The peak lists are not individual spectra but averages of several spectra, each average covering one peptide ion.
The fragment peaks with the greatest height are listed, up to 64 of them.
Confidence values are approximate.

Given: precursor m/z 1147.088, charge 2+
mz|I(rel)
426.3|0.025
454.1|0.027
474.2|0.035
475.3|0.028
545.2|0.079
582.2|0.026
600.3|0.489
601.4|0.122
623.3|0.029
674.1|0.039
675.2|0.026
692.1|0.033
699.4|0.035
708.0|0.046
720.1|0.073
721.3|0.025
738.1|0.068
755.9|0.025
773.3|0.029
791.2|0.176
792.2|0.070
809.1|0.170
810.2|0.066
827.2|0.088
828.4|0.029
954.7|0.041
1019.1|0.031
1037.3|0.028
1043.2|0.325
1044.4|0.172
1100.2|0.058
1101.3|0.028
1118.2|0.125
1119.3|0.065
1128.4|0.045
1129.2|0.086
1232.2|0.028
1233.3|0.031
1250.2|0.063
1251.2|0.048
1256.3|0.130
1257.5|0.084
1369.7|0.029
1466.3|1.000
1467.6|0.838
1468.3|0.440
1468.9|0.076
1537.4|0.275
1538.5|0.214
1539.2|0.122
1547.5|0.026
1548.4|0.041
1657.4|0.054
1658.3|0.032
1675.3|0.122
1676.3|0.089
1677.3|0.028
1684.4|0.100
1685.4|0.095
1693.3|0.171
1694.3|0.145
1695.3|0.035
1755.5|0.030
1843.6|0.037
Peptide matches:
  YTSVSAFAPIVNPC(cam)SVPWGIK (0.90)
Chemical formula: C107H161N25O29S; Matched intensity: 51%
What each peak is:
  1466.3 y13
  600.3 y5
  1043.2 y9
  1537.4 y14
  1538.5 y14 isotope
  809.1 b8-H2O
  1256.3 y11
  1118.2 b11-H2O
  601.4 y5 isotope
  1684.4 y15
  1685.4 y15 isotope
  827.2 b8
  1257.5 y11 isotope
  738.1 b7-H2O
  810.2 b8-H2O isotope
  1119.3 b11-H2O isotope
  1250.2 b12
  1251.2 b12 isotope
  1019.1 b10-H2O
  1233.3 b12-NH3
  1755.5 y16
  1232.2 b12-H2O
  1037.3 b10
  755.9 b7

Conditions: The origin of the sample is Escherichia coli. The spectra were recorded with CID fragmentation. Fragment tolerance: 0.5 m/z.